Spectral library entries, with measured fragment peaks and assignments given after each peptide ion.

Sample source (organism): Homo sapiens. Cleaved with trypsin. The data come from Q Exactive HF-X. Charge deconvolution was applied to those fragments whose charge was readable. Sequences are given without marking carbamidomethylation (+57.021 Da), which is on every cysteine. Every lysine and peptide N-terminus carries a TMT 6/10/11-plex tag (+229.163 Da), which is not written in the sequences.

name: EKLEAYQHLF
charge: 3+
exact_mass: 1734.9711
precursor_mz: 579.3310
ms2:
  101.071: 8  # imm Q
  110.071: 100  # imm H
  120.081: 6  # imm F
  136.076: 15  # imm Y
  159.092: 3
  175.119: 3
  200.140: 1
  221.104: 3
  223.155: 5  # int(HL-CO)
  230.170: 15  # whole tag
  248.180: 4
  249.099: 1
  251.151: 6  # int(HL)
  279.171: 2  # y2
  359.213: 2  # b1
  376.276: 5
  458.283: 3
  490.320: 2
  531.300: 2
  577.352: 4
  621.345: 1
  688.476: 2  # a2
  716.472: 2  # b2
  747.390: 2
  801.561: 3  # a3
  829.555: 4  # b3
  930.602: 6  # a4
  958.598: 35  # b4
  1001.640: 9  # a5
  1029.635: 65  # b5
  1157.707: 3
  1164.704: 29  # a6
  1165.634: 2
  1192.698: 69  # b6
  1209.726: 34
  1292.762: 39  # a7
  1320.757: 81  # b7
  1412.798: 2
  1429.822: 2  # a8
  1457.813: 2  # b8
Reliability: near certain, 99%

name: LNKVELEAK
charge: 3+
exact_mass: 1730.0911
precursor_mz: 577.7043
ms2:
  173.150: 5
  176.160: 4
  186.153: 3
  213.232: 5
  230.170: 44  # whole tag
  315.259: 6  # a1
  343.254: 9  # b1
  376.276: 9  # y1
  447.313: 17  # y2
  689.440: 13  # y4
  756.497: 3
  786.560: 8  # a3
  814.554: 15  # b3
  818.482: 11  # y5
  885.539: 3
  885.628: 9  # a4
  888.548: 3
  913.625: 7  # b4
  917.550: 6  # y6
  1014.670: 9  # a5
  1042.666: 35  # b5
  1126.666: 3
  1127.755: 3
  1130.672: 3
  1256.798: 4  # y7-H2O
  1274.809: 5  # y7
  1284.792: 19  # b7
  1344.803: 3
  1355.828: 6  # b8
  1373.840: 6
  1388.850: 15  # y8
  1414.847: 3
  1416.840: 14
  1420.866: 3
  1422.860: 14
  1501.936: 17
  1555.953: 10
  1558.957: 9
  1573.971: 100
  1576.979: 66
Reliability: near certain, 99%

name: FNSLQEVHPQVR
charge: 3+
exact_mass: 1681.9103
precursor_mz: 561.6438
ms2:
  101.071: 5  # imm Q
  102.055: 7  # imm E
  110.071: 16  # imm H
  175.119: 12  # y1
  215.139: 7
  230.170: 36  # whole tag
  301.207: 5
  335.147: 7
  349.243: 5  # a1
  358.228: 7
  376.275: 12
  377.238: 13  # b1
  471.313: 14
  490.322: 6
  499.299: 16  # y4
  505.318: 7
  510.267: 8
  550.319: 4  # a3
  578.313: 10  # b3
  601.359: 8
  618.382: 6
  623.351: 6
  633.378: 7
  636.358: 5  # y5
  691.398: 5  # b4
  715.382: 4
  716.386: 13
  746.462: 7
  747.423: 4
  752.394: 5
  767.319: 10
  799.423: 7
  819.455: 5  # b5
  880.452: 6
  893.530: 5
  948.494: 4  # b6
  964.569: 7
  966.565: 8
  967.574: 26
  1122.693: 100
Reliability: near certain, 99%